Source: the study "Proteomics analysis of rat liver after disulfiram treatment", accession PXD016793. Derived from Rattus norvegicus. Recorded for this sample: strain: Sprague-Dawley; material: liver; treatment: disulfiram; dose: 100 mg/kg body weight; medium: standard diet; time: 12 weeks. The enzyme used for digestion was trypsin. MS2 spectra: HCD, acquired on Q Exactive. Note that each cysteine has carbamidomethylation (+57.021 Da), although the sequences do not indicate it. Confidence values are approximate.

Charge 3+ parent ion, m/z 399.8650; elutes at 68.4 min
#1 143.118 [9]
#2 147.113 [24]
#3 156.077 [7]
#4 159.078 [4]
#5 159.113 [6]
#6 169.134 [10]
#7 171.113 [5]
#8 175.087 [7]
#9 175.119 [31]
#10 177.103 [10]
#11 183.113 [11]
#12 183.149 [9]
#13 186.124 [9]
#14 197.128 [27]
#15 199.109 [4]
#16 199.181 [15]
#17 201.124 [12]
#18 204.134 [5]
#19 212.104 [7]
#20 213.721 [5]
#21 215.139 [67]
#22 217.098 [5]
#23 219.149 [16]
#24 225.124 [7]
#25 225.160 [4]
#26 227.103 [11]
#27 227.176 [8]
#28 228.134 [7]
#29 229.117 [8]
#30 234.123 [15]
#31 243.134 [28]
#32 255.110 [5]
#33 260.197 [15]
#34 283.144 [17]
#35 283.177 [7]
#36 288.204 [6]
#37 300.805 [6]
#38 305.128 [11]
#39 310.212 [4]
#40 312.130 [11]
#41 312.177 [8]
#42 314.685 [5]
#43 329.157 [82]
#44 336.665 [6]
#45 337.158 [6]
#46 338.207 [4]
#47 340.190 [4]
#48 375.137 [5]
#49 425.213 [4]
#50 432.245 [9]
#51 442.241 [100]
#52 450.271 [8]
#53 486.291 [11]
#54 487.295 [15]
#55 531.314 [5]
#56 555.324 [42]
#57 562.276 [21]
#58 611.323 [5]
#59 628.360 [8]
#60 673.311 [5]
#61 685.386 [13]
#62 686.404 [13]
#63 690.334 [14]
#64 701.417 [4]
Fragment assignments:
| m/z | ion |
|---|---|
| 175.12 | y1 |
| 234.12 | a2 |
| 312.18 | y2 |
| 336.67 | y5-H2O++ |
| 337.16 | y5-NH3++ |
| 562.28 | y4 |
| 673.31 | y5-NH3 |
| 690.33 | y5 |
Candidates:
1) NFFVQYSHR (high)
Calculated mass: 1196.5727 Da
Mass error: +0.4 ppm
Explained intensity: 12%
Backbone bonds with an ion: 4 of 8
Neutral mass: 1196.573 Da